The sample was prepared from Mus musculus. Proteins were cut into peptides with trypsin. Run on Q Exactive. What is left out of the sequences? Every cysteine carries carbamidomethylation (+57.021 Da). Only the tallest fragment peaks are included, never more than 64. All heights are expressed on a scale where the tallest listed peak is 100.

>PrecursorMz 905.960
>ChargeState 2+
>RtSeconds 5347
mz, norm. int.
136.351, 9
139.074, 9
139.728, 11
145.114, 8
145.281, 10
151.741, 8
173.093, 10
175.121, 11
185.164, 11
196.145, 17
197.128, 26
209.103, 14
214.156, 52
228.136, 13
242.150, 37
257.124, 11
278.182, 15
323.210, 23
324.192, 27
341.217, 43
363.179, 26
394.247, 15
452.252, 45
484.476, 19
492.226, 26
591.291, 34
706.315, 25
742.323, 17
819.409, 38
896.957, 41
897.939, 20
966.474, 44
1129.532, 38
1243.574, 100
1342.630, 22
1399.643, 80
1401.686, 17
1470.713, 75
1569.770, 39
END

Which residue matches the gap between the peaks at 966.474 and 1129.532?
With a residue mass of 163.063, tyrosine (Y) matches the gap of 163.058.

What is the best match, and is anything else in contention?
1) QLVAGVNYFLDVEMGR - secure

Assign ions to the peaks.
175.12 -> y1; 214.16 -> a2; 242.15 -> b2; 323.21 -> b3-18; 324.19 -> b3-17; 341.22 -> b3; 363.18 -> y3; 394.25 -> b4-18; 452.25 -> b5-17; 492.23 -> y4; 591.29 -> y5; 706.32 -> y6; 819.41 -> y7; 896.96 -> parent-18(2+); 966.47 -> y8; 1129.53 -> y9; 1243.57 -> y10; 1342.63 -> y11; 1399.64 -> y12; 1470.71 -> y13; 1569.77 -> y14

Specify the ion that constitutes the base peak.
For m/z 1243.574, the assignment is y10: the last 10 residues (NYFLDVEMGR), charge 1+.